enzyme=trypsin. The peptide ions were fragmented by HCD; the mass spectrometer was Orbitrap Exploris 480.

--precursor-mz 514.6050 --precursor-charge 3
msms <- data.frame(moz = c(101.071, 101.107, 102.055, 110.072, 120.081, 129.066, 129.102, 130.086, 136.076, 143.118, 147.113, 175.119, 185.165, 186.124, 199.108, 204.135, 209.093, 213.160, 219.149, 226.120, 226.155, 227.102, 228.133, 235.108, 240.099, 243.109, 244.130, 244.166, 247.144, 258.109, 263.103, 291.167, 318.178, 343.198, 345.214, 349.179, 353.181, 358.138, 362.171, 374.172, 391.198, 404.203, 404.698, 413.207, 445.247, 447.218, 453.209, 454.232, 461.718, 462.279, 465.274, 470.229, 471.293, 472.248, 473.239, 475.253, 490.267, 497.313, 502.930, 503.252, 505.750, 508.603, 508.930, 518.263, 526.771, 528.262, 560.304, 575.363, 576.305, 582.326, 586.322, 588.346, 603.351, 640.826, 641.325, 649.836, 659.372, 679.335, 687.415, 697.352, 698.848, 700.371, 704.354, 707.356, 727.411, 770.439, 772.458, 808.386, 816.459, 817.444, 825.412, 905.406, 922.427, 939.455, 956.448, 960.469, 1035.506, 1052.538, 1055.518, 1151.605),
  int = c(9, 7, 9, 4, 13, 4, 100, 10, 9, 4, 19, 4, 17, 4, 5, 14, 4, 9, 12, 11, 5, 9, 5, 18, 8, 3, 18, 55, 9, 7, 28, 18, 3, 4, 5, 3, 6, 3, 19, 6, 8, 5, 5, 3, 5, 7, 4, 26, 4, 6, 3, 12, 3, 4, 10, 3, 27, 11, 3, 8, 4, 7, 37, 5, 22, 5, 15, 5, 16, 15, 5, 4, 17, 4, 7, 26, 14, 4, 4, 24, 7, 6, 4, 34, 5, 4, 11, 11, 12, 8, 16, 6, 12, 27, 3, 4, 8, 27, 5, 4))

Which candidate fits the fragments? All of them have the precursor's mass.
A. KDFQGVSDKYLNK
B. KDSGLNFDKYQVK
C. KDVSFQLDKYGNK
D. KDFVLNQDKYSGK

Choice D (KDFVLNQDKYSGK). The matched b and y ions number 9 for A, 5 for B, 8 for C and 22 for D.

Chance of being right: 0.99
Peak assignments:
101.071: immonium Q
101.107: a1
120.081: immonium F
129.102: y1-H2O
130.086: y1-NH3
136.076: immonium Y
147.113: y1
185.165: internal VL-CO
186.124: y2-H2O
204.135: y2
213.160: internal VL
219.149: internal FV-CO
226.120: b2-H2O
227.102: b2-NH3
228.133: internal LN
235.108: internal DF-CO
243.109: internal NQ
244.130: b2
247.144: internal FV
263.103: internal DF
291.167: y3
349.179: y6 2+
358.138: internal NQD
362.171: internal DFV
374.172: b3-NH3
391.198: b3
404.203: y7-H2O 2+
404.698: y7-NH3 2+
413.207: y7 2+
454.232: y4
461.718: y8-NH3 2+
470.229: y8 2+
473.239: b4-NH3
475.253: internal DFVL
490.267: b4
508.603: precursor-H2O 3+
508.930: precursor-NH3 3+
518.263: y9-NH3 2+
526.771: y9 2+
576.305: y10 2+
582.326: y5
586.322: b5-NH3
603.351: b5
641.325: y11-NH3 2+
649.836: y11 2+
679.335: y6-H2O
697.352: y6
698.848: y12-NH3 2+
700.371: b6-NH3
707.356: y12 2+
808.386: y7-NH3
825.412: y7
922.427: y8-NH3
939.455: y8
960.469: b8
1035.506: y9-NH3
1052.538: y9
1151.605: y10